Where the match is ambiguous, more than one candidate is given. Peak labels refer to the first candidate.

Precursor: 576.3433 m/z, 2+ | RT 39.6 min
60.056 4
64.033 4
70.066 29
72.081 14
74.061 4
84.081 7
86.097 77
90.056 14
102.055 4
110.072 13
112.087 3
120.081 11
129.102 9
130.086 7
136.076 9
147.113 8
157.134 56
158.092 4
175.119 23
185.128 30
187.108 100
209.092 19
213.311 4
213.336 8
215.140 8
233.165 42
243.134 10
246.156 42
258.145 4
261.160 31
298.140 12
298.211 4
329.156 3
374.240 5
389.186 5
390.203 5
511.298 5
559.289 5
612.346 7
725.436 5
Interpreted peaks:
m/z 72.081: Imm-V
m/z 74.061: Imm-T
m/z 84.081: Imm-K-NH3
m/z 86.097: Imm-L/I
m/z 102.055: Imm-E
m/z 110.072: Imm-H
m/z 129.102: y1-H2O+
m/z 130.086: y1-NH3+
m/z 147.113: y1+
m/z 157.134: a2+
m/z 185.128: b2+
m/z 258.145: y2-NH3+
m/z 298.211: b3+
m/z 374.240: y3+
m/z 511.298: y4+
m/z 612.346: y5+
m/z 725.436: y6+
Candidate: AILELTHVQK
Match confidence: 0.99
PTMs: none
Formula: C52H90N14O15
Theoretical neutral mass: 1150.6710 Da
Error: +0.9 ppm
Matched intensity: 39%
Bonds covered: 7 of 9
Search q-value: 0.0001

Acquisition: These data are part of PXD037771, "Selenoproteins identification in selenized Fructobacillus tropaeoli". Source organism: Fructobacillus tropaeoli. Experimental condition: strain: CRL 2034; material: cell-free extract; medium: MRSf; time: 24 h growth; extract: size-exclusion chromatography selenium peak fraction, trypsin digest. Proteolytic enzyme: trypsin. Measured on Q Exactive HF (HCD).